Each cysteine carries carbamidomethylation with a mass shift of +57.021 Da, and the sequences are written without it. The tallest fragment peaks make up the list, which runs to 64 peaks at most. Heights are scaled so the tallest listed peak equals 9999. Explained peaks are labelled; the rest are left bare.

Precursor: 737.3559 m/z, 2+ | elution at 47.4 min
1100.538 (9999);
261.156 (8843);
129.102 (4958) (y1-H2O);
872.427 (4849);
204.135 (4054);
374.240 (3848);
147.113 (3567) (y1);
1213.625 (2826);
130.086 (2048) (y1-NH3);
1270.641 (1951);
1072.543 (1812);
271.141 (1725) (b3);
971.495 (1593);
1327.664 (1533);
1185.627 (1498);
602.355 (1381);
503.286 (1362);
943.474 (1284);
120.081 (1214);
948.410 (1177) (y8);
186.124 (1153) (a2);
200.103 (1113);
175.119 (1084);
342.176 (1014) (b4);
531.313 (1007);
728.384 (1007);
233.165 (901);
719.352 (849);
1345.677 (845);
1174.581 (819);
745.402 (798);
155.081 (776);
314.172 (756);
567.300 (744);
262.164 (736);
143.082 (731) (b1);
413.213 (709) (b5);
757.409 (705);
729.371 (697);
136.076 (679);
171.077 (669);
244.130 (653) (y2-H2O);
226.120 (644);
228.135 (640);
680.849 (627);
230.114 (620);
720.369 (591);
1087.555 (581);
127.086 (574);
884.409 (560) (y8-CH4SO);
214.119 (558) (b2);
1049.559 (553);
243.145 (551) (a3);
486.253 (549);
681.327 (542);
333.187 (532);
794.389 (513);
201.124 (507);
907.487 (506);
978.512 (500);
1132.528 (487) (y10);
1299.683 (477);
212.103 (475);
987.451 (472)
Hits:
1) (carb)-VAGAAISSHM(ox)DIDK	90%
Modified residues: carbamylation on the N-terminus and oxidation on M10 | Chemical formula: C60H100N18O23S | Calculated monoisotopic mass: 1472.6929 Da | Precursor mass error: +2.9 ppm | Order taken from the database: S7-D13

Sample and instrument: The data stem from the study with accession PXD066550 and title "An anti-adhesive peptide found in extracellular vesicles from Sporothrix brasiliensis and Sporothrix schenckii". Sample: Sporothrix sp. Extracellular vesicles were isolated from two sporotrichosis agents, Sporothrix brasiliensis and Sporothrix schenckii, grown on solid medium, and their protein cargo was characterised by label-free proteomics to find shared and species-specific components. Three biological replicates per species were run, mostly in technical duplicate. EVs lyophilized, bead-lysed in 8 M urea, reduced (DTT), alkylated (iodoacetamide), trypsin-digested, stage-tip desalted; nanoLC C18 90-min gradient on Orbitrap Exploris 480, DDA with HCD. The proteins had been digested by trypsin. Fragmentation was carried out by HCD, with Orbitrap Exploris 480 as the instrument.